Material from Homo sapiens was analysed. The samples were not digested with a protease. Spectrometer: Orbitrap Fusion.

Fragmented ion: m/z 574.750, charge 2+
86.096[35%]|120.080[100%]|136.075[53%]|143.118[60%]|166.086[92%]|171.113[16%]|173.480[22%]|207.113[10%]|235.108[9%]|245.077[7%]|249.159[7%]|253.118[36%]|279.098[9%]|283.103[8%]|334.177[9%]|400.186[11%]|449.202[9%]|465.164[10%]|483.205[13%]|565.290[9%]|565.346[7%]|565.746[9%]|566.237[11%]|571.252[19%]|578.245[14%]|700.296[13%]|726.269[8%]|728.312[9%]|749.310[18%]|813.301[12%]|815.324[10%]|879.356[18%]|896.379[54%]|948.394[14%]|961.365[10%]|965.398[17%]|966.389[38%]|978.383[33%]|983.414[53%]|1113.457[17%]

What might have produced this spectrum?
GIYDEGNFSF
Probability: 0.99

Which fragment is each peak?
  86.10 L/I immonium
  120.08 F immonium
  136.08 Y immonium
  143.12 a2
  166.09 y1
  171.11 b2
  235.11 y2-H2O
  245.08 int DE
  253.12 y2
  279.10 int YD
  334.18 b3
  400.19 y3
  449.20 b4
  465.16 int YDEG
  565.75 parent-H2O 2+
  566.24 parent-NH3 2+
  571.25 y5
  578.25 b5
  700.30 y6
  749.31 b7
  815.32 y7
  879.36 b8-NH3
  896.38 b8
  961.37 y8-NH3
  965.40 b9-H2O
  966.39 b9-NH3
  978.38 y8
  983.41 b9